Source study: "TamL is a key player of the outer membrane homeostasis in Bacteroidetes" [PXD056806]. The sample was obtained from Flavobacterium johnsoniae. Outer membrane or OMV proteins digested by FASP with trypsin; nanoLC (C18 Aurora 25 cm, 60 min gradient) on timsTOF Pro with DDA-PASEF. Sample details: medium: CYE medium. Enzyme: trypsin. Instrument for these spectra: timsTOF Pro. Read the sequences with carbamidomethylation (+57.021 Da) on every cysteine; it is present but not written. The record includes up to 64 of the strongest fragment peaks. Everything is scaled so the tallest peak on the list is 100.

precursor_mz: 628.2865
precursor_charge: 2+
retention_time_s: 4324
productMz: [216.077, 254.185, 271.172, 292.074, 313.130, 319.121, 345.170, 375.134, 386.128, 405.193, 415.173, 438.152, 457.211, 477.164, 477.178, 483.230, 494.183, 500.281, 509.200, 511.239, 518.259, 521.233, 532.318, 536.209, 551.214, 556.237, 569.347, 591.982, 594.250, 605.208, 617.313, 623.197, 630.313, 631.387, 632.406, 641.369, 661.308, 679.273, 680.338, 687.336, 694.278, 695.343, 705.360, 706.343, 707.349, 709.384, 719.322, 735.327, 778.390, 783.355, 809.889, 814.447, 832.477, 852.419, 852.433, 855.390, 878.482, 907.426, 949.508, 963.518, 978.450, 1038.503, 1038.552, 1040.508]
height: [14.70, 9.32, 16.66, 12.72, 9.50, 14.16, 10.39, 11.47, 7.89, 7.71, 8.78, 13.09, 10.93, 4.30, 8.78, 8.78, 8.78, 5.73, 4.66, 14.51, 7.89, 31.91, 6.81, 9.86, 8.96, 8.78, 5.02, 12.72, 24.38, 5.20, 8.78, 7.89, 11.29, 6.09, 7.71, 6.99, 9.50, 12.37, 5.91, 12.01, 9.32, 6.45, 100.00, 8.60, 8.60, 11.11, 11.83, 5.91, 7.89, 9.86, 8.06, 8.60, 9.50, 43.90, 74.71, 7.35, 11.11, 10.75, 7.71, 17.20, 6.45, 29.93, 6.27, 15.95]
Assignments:
375.134 → int GEMG
386.128 → b(3)-H2O
405.193 → int WFA
494.183 → int CWF
511.239 → y(9)-NH3++
521.233 → y(5)
551.214 → b(4)
687.336 → y(7)-H2O
705.360 → y(7)
735.327 → b(6)
852.433 → y(8)
1038.503 → y(9)
Peptide candidates:
- GCWFALGEMGK (0.90)
Modified residues: only the fixed ones
Formula: C56H82N14O15S2
Precursor mass error: +4.7 ppm
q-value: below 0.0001
From protein: Uroporphyrinogen decarboxylase (hemE, A5FLE7)
Precursor neutral mass: 1254.558 Da
Residues the ladder does not order: G1-C2, A5-L6, G7-K11